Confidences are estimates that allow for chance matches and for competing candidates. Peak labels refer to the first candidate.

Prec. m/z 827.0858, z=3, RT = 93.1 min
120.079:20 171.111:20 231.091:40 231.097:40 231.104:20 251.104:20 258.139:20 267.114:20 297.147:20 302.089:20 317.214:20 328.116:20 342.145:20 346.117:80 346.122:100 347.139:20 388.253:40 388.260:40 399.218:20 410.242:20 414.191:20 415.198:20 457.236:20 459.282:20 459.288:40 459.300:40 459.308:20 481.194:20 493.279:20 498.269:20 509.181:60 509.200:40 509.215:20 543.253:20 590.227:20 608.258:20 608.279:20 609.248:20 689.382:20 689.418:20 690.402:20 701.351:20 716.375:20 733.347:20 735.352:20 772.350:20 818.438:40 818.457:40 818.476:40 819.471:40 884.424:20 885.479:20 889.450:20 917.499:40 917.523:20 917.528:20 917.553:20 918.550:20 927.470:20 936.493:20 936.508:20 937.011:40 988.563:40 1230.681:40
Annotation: 231.10 b2, 317.21 y3, 328.12 b3-H2O, 346.12 b3, 347.14 internal MTGG, 388.25 y4, 459.29 y5, 509.18 b4, 608.26 b5, 818.44 y8, 917.52 y9, 927.47 y20-H2O++, 936.49 y20++, 988.56 y10
Call: TEDYVPALGAMTGGQAVEMVAAGLK
How sure: 0.90
Alternatives: none in contention
Chemical formula: C107H175N27O36S2 | Theoretical neutral mass: 2478.2134 Da | Error: +8.9 ppm | Intensity explained: 28% | Neutral mass: 2478.236 Da | Residues the ladder does not order: T1-E2, P6-Q15, E18-V20, G23-K25

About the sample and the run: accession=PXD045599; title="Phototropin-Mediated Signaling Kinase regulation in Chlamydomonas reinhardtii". The biological material was derived from Chlamydomonas reinhardtii. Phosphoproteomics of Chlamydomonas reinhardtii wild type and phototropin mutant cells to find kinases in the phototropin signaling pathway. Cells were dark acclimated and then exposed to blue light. Protease for the digest: trypsin. MS/MS acquired on TripleTOF 5600.